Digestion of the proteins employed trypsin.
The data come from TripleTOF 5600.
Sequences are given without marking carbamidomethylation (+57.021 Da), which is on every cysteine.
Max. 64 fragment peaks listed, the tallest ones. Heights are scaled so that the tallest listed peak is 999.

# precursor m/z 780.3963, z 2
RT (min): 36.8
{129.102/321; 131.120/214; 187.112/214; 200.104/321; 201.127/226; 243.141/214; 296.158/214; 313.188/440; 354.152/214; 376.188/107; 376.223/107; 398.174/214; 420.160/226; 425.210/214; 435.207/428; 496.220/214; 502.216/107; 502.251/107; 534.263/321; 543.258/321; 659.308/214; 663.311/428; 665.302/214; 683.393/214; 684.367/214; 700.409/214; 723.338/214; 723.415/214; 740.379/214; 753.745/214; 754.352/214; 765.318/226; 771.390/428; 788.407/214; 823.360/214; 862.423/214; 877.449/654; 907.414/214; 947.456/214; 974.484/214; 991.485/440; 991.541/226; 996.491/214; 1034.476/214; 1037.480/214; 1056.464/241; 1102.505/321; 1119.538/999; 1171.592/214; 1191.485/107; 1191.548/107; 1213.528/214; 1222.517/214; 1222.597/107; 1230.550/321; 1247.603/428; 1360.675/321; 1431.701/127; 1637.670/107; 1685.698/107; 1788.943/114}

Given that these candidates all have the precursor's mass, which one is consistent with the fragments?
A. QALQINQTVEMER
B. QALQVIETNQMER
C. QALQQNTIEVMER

C: QALQQNTIEVMER. b and y ions that find a matching peak: 8 for A, 7 for B and 11 for C.

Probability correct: 99%
Explained peaks: b2 200.10; b3-NH3 296.16; b3 313.19; y3 435.21; y4 534.26; y5 663.31; parent-H2O++ 771.39; y7 877.45; y8 991.49; y9-NH3 1102.51; y9 1119.54; y10 1247.60; y11 1360.68; y12 1431.70